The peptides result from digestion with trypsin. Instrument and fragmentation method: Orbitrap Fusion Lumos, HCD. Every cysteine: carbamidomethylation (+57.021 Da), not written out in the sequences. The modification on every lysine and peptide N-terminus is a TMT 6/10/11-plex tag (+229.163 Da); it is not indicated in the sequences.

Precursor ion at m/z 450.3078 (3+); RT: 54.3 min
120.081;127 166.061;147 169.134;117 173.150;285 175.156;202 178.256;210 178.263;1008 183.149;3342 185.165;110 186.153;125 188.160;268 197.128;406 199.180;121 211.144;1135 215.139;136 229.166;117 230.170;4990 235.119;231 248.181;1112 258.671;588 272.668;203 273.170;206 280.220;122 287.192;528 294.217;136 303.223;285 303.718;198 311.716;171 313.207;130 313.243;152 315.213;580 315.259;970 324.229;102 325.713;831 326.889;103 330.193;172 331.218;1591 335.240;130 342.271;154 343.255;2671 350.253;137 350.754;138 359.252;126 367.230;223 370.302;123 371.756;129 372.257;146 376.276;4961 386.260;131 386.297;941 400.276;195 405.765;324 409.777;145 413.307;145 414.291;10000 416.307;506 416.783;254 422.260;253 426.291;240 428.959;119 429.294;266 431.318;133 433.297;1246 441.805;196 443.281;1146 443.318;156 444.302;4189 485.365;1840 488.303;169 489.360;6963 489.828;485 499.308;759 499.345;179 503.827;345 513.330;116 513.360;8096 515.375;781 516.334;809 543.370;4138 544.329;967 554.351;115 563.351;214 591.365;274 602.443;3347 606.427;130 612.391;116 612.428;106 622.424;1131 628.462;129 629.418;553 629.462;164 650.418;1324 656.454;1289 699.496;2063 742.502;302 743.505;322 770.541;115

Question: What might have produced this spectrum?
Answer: LAVHPLLK, probability 99%

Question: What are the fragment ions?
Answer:
internal-PL-CO	183.149
internal-PL	211.144
intact tag	230.170
internal-HP	235.119
a1	315.259
internal-PLL	324.229
b4^2	325.713
b1	343.255
y4^2	350.253
y1-NH3	359.252
y1	376.276
a2	386.297
b2	414.291
precursor-H2O^3	444.302
a3	485.365
y2	489.360
b3	513.360
y3	602.443
a4	622.424
b4	650.418
y4	699.496

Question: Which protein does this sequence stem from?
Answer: Serum response factor-binding protein 1 (Srfbp1, A0A3L7I6E9), residues 113 to 120.

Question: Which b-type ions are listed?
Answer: b1, b2, b3 and b4.

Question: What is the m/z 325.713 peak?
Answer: That peak, m/z 325.713, is b4^2: the first 4 residues (LAVH), charge 2+.

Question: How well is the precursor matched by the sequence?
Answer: From the calculated m/z, 450.3075, an error of +0.6 ppm follows.